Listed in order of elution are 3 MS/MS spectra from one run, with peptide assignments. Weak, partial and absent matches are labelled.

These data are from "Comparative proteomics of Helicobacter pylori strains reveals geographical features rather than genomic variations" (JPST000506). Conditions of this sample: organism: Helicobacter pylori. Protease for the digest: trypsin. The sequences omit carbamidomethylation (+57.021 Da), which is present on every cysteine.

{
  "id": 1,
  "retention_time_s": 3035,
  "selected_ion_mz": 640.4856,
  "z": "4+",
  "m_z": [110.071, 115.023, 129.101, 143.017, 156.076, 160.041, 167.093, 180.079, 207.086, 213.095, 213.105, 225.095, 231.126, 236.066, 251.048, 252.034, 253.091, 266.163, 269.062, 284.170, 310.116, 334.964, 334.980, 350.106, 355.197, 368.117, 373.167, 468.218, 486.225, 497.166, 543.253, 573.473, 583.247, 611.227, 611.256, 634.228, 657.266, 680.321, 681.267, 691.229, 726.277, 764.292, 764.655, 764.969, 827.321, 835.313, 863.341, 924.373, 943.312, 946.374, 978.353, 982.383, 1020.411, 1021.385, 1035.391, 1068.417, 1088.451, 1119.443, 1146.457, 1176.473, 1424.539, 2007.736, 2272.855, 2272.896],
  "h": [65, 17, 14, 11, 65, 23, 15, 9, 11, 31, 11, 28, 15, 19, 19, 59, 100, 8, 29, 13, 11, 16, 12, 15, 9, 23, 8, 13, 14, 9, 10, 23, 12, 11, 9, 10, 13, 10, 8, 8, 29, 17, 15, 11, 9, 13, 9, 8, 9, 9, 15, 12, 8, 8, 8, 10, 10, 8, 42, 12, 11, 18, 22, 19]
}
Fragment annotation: nothing assigned
Proposed peptide: none found
Neutral mass: 2557.913 Da

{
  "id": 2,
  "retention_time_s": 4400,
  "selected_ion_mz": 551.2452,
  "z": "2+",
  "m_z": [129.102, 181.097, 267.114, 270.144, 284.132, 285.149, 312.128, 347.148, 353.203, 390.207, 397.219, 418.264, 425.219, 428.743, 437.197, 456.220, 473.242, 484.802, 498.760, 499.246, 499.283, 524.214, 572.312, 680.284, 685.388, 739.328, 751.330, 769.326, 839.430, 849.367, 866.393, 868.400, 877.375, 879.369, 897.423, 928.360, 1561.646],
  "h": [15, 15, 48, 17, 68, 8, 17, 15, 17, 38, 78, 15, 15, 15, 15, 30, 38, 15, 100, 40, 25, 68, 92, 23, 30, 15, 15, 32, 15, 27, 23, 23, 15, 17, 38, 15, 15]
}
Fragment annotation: nothing assigned
Proposed peptide: no confident match
Neutral mass: 1100.476 Da

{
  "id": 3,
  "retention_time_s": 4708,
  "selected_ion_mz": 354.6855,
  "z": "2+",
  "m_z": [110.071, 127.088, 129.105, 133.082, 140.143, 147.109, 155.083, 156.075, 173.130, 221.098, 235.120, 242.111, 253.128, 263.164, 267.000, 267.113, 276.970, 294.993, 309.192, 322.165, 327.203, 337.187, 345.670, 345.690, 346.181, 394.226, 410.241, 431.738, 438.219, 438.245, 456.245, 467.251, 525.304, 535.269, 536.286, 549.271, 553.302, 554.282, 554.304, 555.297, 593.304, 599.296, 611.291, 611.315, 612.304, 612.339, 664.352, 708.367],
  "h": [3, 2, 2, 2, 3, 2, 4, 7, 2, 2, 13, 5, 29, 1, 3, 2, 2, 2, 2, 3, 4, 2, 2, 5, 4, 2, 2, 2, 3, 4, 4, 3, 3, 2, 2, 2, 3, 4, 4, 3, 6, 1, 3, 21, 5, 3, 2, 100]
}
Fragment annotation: nothing assigned
Proposed peptide: unidentified
Neutral mass: 707.356 Da